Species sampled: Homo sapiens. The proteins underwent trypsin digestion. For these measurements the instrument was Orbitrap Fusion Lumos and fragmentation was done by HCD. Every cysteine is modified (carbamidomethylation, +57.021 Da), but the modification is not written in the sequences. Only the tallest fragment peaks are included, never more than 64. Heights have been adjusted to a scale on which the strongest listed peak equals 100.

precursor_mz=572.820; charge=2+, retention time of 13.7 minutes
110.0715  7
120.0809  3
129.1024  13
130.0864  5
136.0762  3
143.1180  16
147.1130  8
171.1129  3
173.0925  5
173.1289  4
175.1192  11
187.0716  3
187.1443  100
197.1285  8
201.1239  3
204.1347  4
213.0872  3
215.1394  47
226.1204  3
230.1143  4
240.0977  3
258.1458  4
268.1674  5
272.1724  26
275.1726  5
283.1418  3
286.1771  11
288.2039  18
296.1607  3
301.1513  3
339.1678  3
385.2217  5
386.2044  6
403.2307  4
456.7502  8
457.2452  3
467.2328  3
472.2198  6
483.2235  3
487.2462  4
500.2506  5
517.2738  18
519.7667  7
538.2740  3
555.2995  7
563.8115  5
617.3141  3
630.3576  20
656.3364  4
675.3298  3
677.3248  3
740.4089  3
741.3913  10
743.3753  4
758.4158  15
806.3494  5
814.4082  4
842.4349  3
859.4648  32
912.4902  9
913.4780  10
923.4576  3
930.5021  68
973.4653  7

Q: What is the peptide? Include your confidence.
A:
  TLATQLNQQK (confident)

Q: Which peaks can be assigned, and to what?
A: 129.1024 [y1-18], 130.0864 [y1-17], 147.1130 [y1], 173.0925 [int AT], 187.1443 [a2], 197.1285 [b2-18], 215.1394 [b2], 230.1143 [int TQ], 258.1458 [y2-17], 268.1674 [b3-18], 275.1726 [y2], 283.1418 [int ATQ-18], 286.1771 [b3], 301.1513 [int ATQ], 385.2217 [y3-18], 386.2044 [y3-17], 403.2307 [y3], 456.7502 [y8-18^2+], 457.2452 [y8-17^2+], 500.2506 [y4-17], 517.2738 [y4], 563.8115 [parent-18^2+], 630.3576 [y5], 741.3913 [y6-17], 758.4158 [y6], 842.4349 [y7-17], 859.4648 [y7], 912.4902 [y8-18], 913.4780 [y8-17], 930.5021 [y8]

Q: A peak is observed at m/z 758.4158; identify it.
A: The ion y6 gives the peak at m/z 758.4158; it corresponds to the last 6 residues (QLNQQK), charge 1+.

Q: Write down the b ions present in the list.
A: b2 and b3.

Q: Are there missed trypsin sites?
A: No, none.

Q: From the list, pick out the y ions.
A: y1, y2, y3, y4, y5, y6, y7 and y8.